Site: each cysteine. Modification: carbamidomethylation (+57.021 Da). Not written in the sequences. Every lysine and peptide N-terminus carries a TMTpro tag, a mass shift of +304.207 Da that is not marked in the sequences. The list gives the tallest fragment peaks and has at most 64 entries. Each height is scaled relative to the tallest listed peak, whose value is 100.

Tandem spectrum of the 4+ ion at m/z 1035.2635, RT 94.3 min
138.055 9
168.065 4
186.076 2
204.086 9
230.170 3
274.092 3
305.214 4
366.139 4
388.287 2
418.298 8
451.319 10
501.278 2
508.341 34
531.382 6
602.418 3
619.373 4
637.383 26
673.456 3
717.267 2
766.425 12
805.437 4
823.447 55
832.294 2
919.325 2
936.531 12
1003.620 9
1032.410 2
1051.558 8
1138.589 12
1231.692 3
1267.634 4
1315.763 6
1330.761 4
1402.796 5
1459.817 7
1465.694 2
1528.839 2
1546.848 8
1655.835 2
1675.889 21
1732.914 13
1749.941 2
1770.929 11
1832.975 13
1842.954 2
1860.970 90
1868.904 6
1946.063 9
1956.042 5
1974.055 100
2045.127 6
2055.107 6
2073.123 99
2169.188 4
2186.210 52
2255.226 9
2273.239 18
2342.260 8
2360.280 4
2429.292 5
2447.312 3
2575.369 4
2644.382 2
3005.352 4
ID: LIAASSRPSQSGSEGQLVLSSSQS(+79.97)EESDLGEEGK
Est. probability: 0.75
Could also be: LIAASSRPSQSGSEGQLVLSSS(+79.97)QSEESDLGEEGK, 0.10; LIAASSRPSQSGSEGQLVLSS(+79.97)SQSEESDLGEEGK, 0.05; LIAASSRPSQSGSEGQLVLS(+79.97)SSQSEESDLGEEGK, 0.05
These differ only in where the modification sits.
From protein: Adaptor protein, phosphotyrosine interacting with PH domain and leucine zipper 1 (Appl1, A0ABK0M7T7)
Precursor neutral mass: 4137.025 Da
Fragment ions under the best match: 305.214 intact tag, 418.298 b1, 451.319 y1, 508.341 y2, 531.382 b2, 602.418 b3, 619.373 y3-H2O, 637.383 y3, 673.456 b4, 766.425 y4, 805.437 y5-H2O, 823.447 y5, 936.531 y6, 1003.620 b7, 1051.558 y7, 1138.589 y8, 1267.634 y9, 1315.763 b10, 1402.796 b11, 1459.817 b12, 1465.694 y11-H3PO4, 1528.839 b13-H2O, 1546.848 b13, 1675.889 b14, 1732.914 b15, 1832.975 a16, 1842.954 b16-H2O, 1860.970 b16, 1946.063 a17, 1956.042 b17-H2O, 1974.055 b17, 2045.127 a18, 2055.107 b18-H2O, 2073.123 b18, 2169.188 b19-NH3, 2186.210 b19, 2255.226 b20-H2O, 2273.239 b20, 2342.260 b21-H2O, 2360.280 b21, 2429.292 b22-H2O, 2447.312 b22, 2575.369 b23, 2644.382 b24-H3PO4

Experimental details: Sample species: Rattus norvegicus. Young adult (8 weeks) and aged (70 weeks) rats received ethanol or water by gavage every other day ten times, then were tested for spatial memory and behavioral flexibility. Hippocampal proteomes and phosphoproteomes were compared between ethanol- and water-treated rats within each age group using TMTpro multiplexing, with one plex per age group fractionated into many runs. The protease here was trypsin. What were the spectra measured on? Q Exactive HF.